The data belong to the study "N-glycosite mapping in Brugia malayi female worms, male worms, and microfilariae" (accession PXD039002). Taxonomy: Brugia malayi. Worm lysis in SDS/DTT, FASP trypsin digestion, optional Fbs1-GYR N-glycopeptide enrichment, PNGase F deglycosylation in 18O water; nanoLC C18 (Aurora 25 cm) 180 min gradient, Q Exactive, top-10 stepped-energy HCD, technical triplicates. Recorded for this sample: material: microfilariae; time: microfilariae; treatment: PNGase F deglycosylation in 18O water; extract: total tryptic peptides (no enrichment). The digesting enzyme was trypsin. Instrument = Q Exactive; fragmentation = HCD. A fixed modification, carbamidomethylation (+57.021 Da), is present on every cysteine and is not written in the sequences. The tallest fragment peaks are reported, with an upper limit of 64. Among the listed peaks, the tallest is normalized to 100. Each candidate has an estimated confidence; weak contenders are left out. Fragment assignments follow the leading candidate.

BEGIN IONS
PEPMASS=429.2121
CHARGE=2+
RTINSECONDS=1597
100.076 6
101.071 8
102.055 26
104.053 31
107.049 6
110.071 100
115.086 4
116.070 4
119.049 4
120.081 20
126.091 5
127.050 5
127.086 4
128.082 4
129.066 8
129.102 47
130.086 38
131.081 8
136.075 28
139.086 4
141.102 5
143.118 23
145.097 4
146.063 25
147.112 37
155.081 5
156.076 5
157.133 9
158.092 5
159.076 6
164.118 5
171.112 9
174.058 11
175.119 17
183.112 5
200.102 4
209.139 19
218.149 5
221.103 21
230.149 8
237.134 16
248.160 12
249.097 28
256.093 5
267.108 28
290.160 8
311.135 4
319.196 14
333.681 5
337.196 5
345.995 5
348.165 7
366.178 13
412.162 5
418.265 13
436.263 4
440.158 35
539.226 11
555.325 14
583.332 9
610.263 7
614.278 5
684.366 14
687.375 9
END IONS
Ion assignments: y1 (147.112); y2 (248.160); y3 (319.196); y4 (418.265); y5 (555.325); y6 (684.366); b1 (174.058); b3 (440.158); b4 (539.226); b5 (610.263); y1-H2O (129.102); y1-NH3 (130.086); y2-H2O (230.149); y6-H2O^2 (333.681); a1 (146.063); a3 (412.162); internal VA-CO (143.118); internal VA (171.112); internal HV-CO (209.139); internal HV (237.134); internal EH-H2O (249.097); internal EH (267.108); internal EHV-H2O (348.165); internal EHV (366.178); imm E (102.055); imm M (104.053); imm H (110.071)
Likeliest peptide: [Acetyl]-MEHVATK (confident)
PTMs: acetylation on the N-terminus
Precursor mass error: -1.9 ppm
Matched intensity: 69%
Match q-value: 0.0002
Protein: Uncharacterized protein (Bm17482, A0A4E9FAQ0)